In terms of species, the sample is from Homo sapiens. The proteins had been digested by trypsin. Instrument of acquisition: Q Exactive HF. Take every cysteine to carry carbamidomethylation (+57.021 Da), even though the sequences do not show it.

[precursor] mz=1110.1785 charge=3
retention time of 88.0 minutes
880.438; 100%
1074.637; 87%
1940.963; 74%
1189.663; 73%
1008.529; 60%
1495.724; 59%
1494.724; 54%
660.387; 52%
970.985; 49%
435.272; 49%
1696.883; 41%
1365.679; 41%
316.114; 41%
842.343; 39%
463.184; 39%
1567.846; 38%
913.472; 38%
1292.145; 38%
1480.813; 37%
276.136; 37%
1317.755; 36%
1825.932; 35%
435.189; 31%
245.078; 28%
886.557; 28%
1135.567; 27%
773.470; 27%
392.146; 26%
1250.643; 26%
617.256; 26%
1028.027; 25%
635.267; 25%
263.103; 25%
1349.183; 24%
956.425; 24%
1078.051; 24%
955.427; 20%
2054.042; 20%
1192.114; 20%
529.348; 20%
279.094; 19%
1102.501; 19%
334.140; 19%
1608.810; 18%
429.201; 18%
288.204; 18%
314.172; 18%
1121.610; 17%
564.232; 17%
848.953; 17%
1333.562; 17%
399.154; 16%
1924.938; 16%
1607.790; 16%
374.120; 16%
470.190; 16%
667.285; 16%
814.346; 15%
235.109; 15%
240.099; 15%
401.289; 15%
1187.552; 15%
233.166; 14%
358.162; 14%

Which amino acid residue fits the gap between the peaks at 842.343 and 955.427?
Gap 113.084: leucine or isoleucine (L/I), residue mass 113.084.

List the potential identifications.
FQQDDAHIFCAMEQIEDEIKGCLDFLR
Conf.: 0.99

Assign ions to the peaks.
288.204: y2+; 435.272: y3+; 880.438: y7+; 1008.529: y8+; 1121.610: y9+; 1250.643: y10+; 1365.679: y11+; 1494.724: y12+; 1607.790: y13+; 1187.552: y19++; 276.136: b2+; 842.343: b7+; 955.427: b8+; 1102.501: b9+; 1333.562: b11+; 667.285: b11++; 814.346: a7+; 358.162: int. IED; 374.120: int. EDE; 956.425: b8+ isotope; 1495.724: y12+ isotope

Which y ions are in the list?
y2, y3, y7, y8, y9, y10, y11, y12, y13 and y19.

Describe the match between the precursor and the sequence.
The theoretical value, m/z 1110.1739, yields a relative error of +4.1 ppm.